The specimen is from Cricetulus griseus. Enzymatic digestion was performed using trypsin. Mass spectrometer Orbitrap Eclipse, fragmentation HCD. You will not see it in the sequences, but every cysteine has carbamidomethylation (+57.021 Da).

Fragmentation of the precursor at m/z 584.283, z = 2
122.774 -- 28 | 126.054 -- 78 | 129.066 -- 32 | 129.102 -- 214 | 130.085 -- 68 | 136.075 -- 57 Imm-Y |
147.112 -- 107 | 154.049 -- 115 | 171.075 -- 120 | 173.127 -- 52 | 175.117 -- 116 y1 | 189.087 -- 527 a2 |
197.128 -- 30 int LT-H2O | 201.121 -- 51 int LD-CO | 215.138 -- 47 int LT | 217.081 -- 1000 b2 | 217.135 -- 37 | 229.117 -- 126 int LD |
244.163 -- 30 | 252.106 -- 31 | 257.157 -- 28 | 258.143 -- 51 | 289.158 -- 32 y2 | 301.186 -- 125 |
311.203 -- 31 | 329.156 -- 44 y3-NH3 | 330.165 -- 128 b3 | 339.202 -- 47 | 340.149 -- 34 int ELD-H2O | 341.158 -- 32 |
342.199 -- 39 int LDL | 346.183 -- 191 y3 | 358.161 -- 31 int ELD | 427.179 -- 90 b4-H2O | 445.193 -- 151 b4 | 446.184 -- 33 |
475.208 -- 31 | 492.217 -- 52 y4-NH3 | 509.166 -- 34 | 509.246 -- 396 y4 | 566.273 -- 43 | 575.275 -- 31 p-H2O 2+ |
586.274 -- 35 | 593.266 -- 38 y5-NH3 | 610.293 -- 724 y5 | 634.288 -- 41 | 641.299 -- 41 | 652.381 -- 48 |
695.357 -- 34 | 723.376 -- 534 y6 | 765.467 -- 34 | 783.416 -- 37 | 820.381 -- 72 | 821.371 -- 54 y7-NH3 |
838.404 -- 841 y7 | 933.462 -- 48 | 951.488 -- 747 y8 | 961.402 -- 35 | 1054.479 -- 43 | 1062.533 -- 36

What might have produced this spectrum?
SELDLTYGNR
Conf.: 0.99

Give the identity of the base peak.
m/z 217.081 represents b2, namely the first 2 residues (SE), charge 1+.